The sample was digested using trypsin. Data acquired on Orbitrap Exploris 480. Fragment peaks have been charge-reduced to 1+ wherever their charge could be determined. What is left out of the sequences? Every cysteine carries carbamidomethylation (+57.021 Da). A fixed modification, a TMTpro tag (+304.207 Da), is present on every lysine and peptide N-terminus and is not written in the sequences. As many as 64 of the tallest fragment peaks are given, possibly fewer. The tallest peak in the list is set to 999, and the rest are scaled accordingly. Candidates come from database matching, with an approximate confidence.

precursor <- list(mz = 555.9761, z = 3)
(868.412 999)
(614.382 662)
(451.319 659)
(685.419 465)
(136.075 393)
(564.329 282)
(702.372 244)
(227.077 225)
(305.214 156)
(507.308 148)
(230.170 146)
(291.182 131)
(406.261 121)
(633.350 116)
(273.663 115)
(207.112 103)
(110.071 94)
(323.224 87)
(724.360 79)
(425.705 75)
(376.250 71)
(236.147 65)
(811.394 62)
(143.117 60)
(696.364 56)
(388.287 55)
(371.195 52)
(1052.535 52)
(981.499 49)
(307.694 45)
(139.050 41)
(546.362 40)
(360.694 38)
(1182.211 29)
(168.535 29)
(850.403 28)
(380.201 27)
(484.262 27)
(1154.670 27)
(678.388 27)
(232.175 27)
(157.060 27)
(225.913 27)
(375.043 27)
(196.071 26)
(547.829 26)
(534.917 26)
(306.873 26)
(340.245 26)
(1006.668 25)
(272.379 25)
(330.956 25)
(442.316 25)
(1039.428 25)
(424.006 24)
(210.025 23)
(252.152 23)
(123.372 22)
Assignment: TTGCSGLAYK, firm, 99%
Modified residues: only the fixed ones
Elemental formula: C60[13C]14H122N14[15N]4O22S
Theoretical neutral mass: 1664.9053 Da
Error: +0.7 ppm
Share of listed intensity explained: 64%
Precursor neutral mass: 1664.906 Da
Order not fixed by the main ion series: none
Assigned peaks: 136.075 (imm(Y)), 305.214 (tag ion), 307.694 (y2++), 406.261 (b1), 451.319 (y1), 507.308 (b2), 564.329 (b3), 614.382 (y2), 685.419 (y3), 696.364 (a4), 724.360 (b4), 811.394 (b5), 850.403 (b6-H2O), 868.412 (b6), 981.499 (b7), 1052.535 (b8)